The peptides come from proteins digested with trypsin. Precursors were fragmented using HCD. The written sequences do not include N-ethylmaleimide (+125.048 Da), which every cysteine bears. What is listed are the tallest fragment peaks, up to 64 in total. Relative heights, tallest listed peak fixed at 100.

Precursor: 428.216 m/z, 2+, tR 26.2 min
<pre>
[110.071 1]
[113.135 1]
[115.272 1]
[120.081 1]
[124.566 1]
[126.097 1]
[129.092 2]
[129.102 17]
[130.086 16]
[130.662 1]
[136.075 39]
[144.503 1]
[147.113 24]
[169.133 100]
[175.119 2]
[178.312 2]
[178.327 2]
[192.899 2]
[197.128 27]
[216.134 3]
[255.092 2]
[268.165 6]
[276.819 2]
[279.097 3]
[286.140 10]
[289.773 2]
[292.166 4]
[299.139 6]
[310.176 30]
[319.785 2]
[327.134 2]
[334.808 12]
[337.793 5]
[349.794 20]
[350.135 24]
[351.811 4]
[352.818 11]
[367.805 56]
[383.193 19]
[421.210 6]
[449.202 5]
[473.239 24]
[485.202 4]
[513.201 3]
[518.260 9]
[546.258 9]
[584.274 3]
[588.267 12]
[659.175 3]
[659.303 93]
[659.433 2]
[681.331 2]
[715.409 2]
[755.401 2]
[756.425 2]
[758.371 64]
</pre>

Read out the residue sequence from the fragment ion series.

With m/z 428.216 and charge 2+, the precursor has a neutral mass of 854.417 Da.

y series, read from the C-terminus, beginning at water plus a proton (19.018):
y1 147.113: +128.095 = K
y2 310.176: +163.063 = Y
y3 473.239: +163.063 = Y
y4 588.267: +115.028 = D
y5 659.303: +71.036 = A
y6 758.371: +99.068 = V
The whole peptide (MH+) lies 97.05 above the last y ion, matching P

The b-ion series, read from the N-terminus, with a start of 1.007 (one proton):
b2 197.128: +196.121 = a gap that fits P + V (order open)
b3 268.165: +71.037 = A
b4 383.193: +115.028 = D
b5 546.258: +163.065 = Y
Step from the final b ion to the whole peptide (MH+ - H2O): 291.16 = a gap that fits K + Y (order open)

The matching sequence is PVADYYK, which has a calculated mass of 854.417 Da.

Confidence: 0.99
Ions assigned: y1-H2O (129.102), y1-NH3 (130.086), Y immonium (136.075), y1 (147.113), a2 (169.133), b2 (197.128), b3 (268.165), int(DY) (279.097), int(VAD) (286.140), y2-H2O (292.166), int(YY-CO) (299.139), y2 (310.176), int(YY) (327.134), int(ADY) (350.135), b4 (383.193), int(VADY) (449.202), y3 (473.239), int(ADYY) (513.201), a5 (518.260), b5 (546.258), y4 (588.267), y5 (659.303), y6 (758.371)